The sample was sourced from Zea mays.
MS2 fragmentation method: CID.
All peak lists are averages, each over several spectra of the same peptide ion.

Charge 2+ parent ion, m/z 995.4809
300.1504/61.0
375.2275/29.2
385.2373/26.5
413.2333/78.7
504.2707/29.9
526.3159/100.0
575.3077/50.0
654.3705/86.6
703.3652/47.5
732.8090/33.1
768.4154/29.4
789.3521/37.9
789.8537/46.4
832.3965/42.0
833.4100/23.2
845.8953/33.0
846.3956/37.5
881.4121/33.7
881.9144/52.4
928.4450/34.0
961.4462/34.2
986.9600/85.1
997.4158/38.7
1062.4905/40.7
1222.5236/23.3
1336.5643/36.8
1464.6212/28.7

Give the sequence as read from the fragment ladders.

Precursor (2+) at m/z 995.4809: neutral mass 1988.947 Da.

y ladder from the C-terminus, baseline water + proton = 19.018:
y? 375.2275: +356.2097 = an unresolved gap
y? 504.2707: +129.0432 = E
y? 575.3077: +71.0370 = A
y? 703.3652: +128.0575 = Q
y? 832.3965: +129.0313 = E
y? 961.4462: +129.0497 = E
y? 1062.4905: +101.0443 = T
y? 1222.5236: +160.0331 = a gap (could be C + G, in either order)
y? 1336.5643: +114.0407 = N
y? 1464.6212: +128.0569 = Q
How far from the last y ion to MH+? 525.33 = an unresolved gap

b ladder as read from the N-terminus, with a proton (1.007) as the base:
b? 300.1504: +299.1431 = an unresolved gap
b? 413.2333: +113.0829 = L/I
b? 526.3159: +113.0826 = L/I
b? 654.3705: +128.0546 = Q
b? 768.4154: +114.0449 = N
b? 928.4450: +160.0296 = a gap (could be C + G, in either order)

Result: [299.1431 Da]LLQN[160.0296 Da]TEEQAE[356.2097 Da], incomplete where a mass is shown. I and L are not distinguished.

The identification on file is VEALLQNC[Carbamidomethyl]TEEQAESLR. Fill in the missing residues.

299.1431: VEA, 299.148 by calculation
160.0296: C[Carbamidomethyl], 160.031 by calculation
356.2097: SLR, 356.217 by calculation
Its calculated mass is 1988.947 Da, and the precursor gives 1988.947.

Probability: 99%
Matched peaks: y3 +SLR 375.2275, y4 +E 504.2707, y5 +A 575.3077, y6 +Q 703.3652, y7 +E 832.3965, y8 +E 961.4462, y9 +T 1062.4905, y10 +C[Carbamidomethyl] 1222.5236, y11 +N 1336.5643, y12 +Q 1464.6212, y12²⁺ 732.8090, y13²⁺ +L 789.3521, y14²⁺ +L 845.8953, y15²⁺ +A 881.4121, b3 +VEA 300.1504, b4 +L 413.2333, b5 +L 526.3159, b6 +Q 654.3705, b7 +N 768.4154, b8 +C[Carbamidomethyl] 928.4450, a4 385.2373, parent-NH3²⁺ 986.9600, y13²⁺ iso1 789.8537, y7 iso1 833.4100, y14²⁺ iso1 846.3956, y15²⁺ iso1 881.9144